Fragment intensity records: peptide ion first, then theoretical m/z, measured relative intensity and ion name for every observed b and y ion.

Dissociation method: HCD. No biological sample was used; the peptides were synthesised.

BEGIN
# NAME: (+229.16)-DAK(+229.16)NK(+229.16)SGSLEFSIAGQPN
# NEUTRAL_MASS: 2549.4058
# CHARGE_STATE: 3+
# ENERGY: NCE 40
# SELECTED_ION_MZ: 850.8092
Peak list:
133.061[21] y1
230.114[100] y2
345.197[16] b1
416.234[3] b2
622.900[4] b5^2+
666.416[2] b6^2+
694.927[3] b7^2+
738.443[7] b8^2+
773.492[2] b3
794.985[5] b9^2+
859.506[18] b10^2+
887.535[2] b4
933.040[7] b11^2+
976.556[7] b12^2+
1033.099[1] b13^2+
1068.617[1] b14^2+
1097.128[1] b15^2+
END

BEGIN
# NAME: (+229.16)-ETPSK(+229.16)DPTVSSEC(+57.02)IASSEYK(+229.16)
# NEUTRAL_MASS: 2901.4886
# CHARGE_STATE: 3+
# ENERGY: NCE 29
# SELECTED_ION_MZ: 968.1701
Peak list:
359.213[13] b1
376.276[18] y1
460.260[12] b2
501.305[5] b5^2+
539.339[15] y2
558.819[100] b6^2+
657.869[12] b8^2+
668.382[8] y3
707.403[12] b9^2+
750.919[6] b10^2+
755.414[14] y4
794.435[5] b11^2+
842.446[23] y5
858.956[9] b12^2+
913.483[32] y6
938.972[17] b13^2+
995.514[8] b14^2+
1026.567[8] y7
1031.032[8] b15^2+
1074.548[3] b16^2+
1116.630[14] b6
1173.599[2] y17^2+
1182.586[3] b18^2+
1186.598[9] y8
1222.125[3] y18^2+
1272.649[2] y19^2+
1314.731[2] b8
1315.640[3] y9
1402.672[4] y10
1489.704[10] y11
1588.773[2] y12
1786.873[14] y14
END

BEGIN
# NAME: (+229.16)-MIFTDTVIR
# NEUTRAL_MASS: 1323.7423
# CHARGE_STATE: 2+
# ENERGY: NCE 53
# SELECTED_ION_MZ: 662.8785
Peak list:
175.119[93] y1
288.203[10] y2
361.211[100] b1
387.271[6] y3
474.295[60] b2
488.319[25] y4
603.346[2] y5
621.363[18] b3
704.394[5] y6
722.411[4] b4
837.438[19] b5
851.462[1] y7
938.485[1] b6
END

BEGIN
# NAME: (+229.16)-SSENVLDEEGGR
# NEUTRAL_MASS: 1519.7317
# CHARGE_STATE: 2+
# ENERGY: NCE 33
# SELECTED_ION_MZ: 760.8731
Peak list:
175.119[28] y1
289.162[48] y3
317.202[14] b1
404.234[7] b2
418.204[31] y4
533.277[24] b3
547.247[100] y5
647.320[28] b4
662.274[14] y6
746.388[41] b5
775.358[14] y7
859.472[28] b6
874.427[7] y8
974.499[90] b7
988.469[24] y9
1103.542[28] b8
1117.512[7] y10
1204.544[21] y11
1232.584[28] b9
1346.627[14] b11
END

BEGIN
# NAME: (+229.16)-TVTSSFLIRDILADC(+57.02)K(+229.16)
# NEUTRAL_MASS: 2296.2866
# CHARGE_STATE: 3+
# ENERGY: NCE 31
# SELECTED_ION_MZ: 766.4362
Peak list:
331.218[12] b1
376.276[14] y1
430.286[10] b2
531.334[6] b3
536.306[62] y2
617.871[12] b9^2+
618.366[10] b4
651.333[12] y3
666.879[8] y9^2+
675.385[22] b10^2+
705.398[4] b5
722.370[16] y4
731.927[6] b11^2+
788.469[4] b12^2+
796.955[4] y11^2+
823.988[8] b13^2+
835.455[18] y5
840.471[4] y12^2+
852.466[10] b6
881.501[100] b14^2+
883.987[6] y13^2+
934.511[14] y14^2+
948.539[16] y6
965.551[16] b7
984.045[18] y15^2+
1063.566[12] y7
1078.635[4] b8
1332.751[8] y9
END